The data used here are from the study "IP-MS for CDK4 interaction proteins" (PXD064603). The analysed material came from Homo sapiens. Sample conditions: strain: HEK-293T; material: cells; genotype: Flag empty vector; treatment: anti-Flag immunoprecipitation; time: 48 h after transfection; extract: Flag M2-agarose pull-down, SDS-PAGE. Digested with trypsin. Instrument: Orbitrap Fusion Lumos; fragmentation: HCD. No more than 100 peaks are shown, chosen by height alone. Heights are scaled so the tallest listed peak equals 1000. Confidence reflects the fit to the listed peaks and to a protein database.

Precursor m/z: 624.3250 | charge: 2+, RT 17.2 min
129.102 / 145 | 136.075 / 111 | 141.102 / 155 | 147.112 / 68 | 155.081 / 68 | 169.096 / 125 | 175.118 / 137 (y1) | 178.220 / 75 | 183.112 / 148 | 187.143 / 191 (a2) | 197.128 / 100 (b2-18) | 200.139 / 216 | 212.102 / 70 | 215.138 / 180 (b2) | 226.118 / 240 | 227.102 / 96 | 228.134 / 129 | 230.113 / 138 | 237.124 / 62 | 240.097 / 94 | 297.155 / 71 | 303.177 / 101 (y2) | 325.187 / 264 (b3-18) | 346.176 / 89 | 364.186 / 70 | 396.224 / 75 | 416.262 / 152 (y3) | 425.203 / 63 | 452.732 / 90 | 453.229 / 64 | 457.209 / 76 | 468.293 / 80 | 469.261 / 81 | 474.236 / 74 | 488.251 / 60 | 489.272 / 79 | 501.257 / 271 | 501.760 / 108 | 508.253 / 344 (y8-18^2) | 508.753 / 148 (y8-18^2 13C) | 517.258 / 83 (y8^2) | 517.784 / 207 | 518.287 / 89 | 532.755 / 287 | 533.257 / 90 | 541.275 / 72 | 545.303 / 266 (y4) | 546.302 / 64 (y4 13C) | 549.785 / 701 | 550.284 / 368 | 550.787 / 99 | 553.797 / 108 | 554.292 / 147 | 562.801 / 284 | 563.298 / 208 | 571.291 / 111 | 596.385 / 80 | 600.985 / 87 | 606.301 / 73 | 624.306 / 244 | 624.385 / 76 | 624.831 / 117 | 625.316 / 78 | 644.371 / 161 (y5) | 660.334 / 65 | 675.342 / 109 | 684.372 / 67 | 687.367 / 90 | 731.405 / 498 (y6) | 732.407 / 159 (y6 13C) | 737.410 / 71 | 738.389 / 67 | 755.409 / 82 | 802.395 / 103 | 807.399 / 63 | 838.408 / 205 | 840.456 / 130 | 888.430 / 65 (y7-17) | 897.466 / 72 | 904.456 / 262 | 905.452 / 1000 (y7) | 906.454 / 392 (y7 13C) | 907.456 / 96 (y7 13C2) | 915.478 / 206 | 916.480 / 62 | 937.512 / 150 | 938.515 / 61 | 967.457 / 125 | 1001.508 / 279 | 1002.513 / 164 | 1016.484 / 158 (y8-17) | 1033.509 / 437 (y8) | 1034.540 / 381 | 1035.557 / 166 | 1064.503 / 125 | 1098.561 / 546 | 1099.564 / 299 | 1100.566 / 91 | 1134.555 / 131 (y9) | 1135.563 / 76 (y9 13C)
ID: ITQC[+71.0371]SVEIQR
Match probability: 0.90
Not ruled out: nothing close
Formula: C51H90N16O18S | Cleavages seen: 9 of 9 | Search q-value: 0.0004 | From protein: Syntaxin-7 (STX7, O15400) | Protein's organism: Homo sapiens | Neutral mass: 1246.635 Da